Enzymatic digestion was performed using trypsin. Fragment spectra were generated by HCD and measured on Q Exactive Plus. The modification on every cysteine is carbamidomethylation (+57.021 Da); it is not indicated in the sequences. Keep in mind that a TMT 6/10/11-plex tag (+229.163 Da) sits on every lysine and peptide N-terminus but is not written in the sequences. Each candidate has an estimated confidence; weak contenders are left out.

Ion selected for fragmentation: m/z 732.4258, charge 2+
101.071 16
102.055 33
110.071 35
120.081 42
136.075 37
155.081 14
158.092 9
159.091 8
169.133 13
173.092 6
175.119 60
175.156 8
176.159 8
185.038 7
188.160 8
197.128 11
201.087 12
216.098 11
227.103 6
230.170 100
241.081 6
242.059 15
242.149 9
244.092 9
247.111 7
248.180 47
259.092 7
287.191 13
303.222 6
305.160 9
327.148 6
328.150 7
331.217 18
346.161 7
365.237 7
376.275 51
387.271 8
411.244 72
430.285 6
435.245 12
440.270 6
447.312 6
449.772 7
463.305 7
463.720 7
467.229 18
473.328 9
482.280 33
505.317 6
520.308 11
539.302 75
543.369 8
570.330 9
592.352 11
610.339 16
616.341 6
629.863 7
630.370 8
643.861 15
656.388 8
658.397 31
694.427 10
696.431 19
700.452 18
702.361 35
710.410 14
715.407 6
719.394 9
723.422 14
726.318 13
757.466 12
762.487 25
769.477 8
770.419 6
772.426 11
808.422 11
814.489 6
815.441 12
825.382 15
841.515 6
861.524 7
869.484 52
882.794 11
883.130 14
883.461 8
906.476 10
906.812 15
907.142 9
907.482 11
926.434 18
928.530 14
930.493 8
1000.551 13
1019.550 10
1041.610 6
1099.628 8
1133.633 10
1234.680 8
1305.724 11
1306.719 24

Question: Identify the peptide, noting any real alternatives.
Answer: TAGQDLLLTFR (secure, 99%)

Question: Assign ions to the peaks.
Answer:
175.119: y1
762.487: y6
1133.633: y10
331.217: b1
702.361: b5
815.441: b6
928.530: b7
1041.610: b8
158.092: y1-NH3
305.160: y2-NH3
303.222: a1
723.422: p-H2O^2
101.071: Q immonium
120.081: F immonium
230.170: tag ion

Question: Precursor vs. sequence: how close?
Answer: With a calculated m/z of 732.4246, the error comes to +1.6 ppm.

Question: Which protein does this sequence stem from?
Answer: Riboflavin biosynthesis protein RibD (ribD, A0ABX6NDG7), residues 387 to 397.